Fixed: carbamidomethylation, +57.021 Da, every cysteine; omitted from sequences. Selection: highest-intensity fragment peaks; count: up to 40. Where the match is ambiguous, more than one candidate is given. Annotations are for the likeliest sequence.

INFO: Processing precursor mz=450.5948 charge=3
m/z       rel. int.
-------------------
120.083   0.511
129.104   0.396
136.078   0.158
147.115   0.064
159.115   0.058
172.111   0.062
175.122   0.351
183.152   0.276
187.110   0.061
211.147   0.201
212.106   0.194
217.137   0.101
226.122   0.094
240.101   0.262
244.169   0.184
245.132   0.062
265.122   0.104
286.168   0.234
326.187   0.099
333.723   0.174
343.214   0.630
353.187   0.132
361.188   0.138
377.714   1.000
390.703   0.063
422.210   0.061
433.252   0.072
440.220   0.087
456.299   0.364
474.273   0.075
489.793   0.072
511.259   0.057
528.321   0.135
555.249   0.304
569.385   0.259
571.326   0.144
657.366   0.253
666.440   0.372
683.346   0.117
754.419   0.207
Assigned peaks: 175.122 = y1, 343.214 = y3, 172.111 = y3^2+, 456.299 = y4, 569.385 = y5, 666.440 = y6, 333.723 = y6^2+, 326.187 = y3-NH3, 489.793 = y9-H2O^2+
Interpretation: (pyro)-QELSDKPLLPAR
Confidence: 90%
Other candidates: none found
Modified residues: cyclisation to pyroglutamate on the N-terminus | Theoretical neutral mass: 1348.7351 Da | Bonds covered: 5 of 11 | Source protein: Quinol oxidase subunit 2 (qoxA, A0A1D2L6J8) | Protein positions: 299-310 | Protein's organism: Brochothrix thermosphacta | Observed mass: 1348.763 Da

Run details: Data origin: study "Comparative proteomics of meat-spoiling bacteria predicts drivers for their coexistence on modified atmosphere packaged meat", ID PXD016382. Conditions of this sample: material: bacterial cells; medium: meat simulation medium; time: exponential growth phase. Peptides were generated by digestion with trypsin. Spectra from Q Exactive HF-X, fragmentation method HCD.